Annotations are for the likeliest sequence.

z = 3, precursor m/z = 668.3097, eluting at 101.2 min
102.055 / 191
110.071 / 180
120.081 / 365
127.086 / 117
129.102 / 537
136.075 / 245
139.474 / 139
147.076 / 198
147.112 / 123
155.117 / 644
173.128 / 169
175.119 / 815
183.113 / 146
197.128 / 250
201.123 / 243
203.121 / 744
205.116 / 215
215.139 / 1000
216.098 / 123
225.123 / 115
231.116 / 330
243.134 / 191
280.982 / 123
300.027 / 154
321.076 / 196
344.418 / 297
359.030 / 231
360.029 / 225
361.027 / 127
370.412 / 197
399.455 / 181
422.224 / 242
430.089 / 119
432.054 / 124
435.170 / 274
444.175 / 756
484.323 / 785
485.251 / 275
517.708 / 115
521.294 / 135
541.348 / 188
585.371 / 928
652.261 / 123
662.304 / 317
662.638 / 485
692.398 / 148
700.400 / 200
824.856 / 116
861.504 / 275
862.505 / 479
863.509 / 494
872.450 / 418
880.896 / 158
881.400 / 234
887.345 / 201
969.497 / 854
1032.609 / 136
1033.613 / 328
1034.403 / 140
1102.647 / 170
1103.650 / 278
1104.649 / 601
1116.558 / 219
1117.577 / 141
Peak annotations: 102.055 (a1) | 120.081 (imm. F) | 136.075 (imm. Y) | 173.128 (int(LS-CO)) | 175.119 (y1) | 183.113 (int(LS-H2O)) | 201.123 (int(LS)) | 215.139 (a2) | 216.098 (int(SQ)) | 225.123 (b2-H2O) | 243.134 (b2) | 484.323 (y4) | 485.251 (y9(2+)) | 585.371 (y5) | 662.304 (parent-H2O(3+)) | 662.638 (parent-NH3(3+)) | 700.400 (y6) | 872.450 (y8) | 880.896 (y15(2+)) | 881.400 (y15(2+) 13C) | 887.345 (b7) | 969.497 (y9) | 1034.403 (b8) | 1116.558 (y10)
Ranked matches: {"ELLSQYDFPGDDTPIVR + a potassium ion in place of a proton (+37.956 Da) (site open)": "very likely"}
Source protein: Elongation factor Tu (tufA, P0A6N3)
Location: 156-172

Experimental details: A multicistronic plasmid carrying several genes relevant to a synthetic cell, forming a partial minimal genome, was expressed in the recombinant PURE cell-free system. The sample: material: cell-free expression reaction (PURE system); time: 16 h at 37 °C; extract: tryptic digest. Protein digestion was performed with trypsin. Which instrument? Q Exactive.